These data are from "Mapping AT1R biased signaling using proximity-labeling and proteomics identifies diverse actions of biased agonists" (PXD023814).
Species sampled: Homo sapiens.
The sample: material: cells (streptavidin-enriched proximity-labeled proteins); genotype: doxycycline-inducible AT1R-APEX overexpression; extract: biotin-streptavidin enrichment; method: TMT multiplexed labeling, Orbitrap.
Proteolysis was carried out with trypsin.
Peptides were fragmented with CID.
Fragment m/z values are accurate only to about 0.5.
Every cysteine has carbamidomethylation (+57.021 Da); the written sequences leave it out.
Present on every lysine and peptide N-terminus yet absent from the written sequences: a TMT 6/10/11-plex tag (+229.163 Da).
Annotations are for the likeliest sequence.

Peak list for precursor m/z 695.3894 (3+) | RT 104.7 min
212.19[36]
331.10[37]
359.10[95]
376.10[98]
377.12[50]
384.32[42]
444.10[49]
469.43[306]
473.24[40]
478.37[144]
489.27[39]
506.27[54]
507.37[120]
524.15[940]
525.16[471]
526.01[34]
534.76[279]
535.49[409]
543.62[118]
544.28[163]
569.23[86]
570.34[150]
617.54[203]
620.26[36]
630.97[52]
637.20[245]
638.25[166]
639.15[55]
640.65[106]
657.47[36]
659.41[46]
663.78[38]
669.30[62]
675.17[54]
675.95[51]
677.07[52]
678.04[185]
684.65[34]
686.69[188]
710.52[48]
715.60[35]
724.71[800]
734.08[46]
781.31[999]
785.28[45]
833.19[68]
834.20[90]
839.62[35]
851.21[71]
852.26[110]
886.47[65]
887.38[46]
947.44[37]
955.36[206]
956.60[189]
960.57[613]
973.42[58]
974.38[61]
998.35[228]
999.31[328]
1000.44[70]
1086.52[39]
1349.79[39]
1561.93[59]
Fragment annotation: 506.27 y4-H2O+; 524.15 y4+; 534.76 b8-H2O++; 544.28 b8++; 569.23 b3+; 617.54 b9++; 620.26 y5-NH3+; 637.20 y5+; 724.71 b11++; 781.31 b12++; 785.28 b5+; 834.20 y7-NH3+; 851.21 y7+; 955.36 b7-H2O+; 973.42 b7+; 998.35 y8+; 1086.52 b8+
Possible sequences:
  LILSETSIFDVLPNFF | secure, 99%
Mods: only the fixed ones
Molecular formula: C98[13C]4H155N18[15N]O27
Theoretical neutral mass: 2083.1444 Da
Cleavages seen: 7 of 15
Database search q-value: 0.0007
Protein match: Acetyl-CoA carboxylase 1 (ACACA, Q13085)
Order not shown by the fragments: L1-L3, S4-E5, T6-S7, D10-V11, P13-F16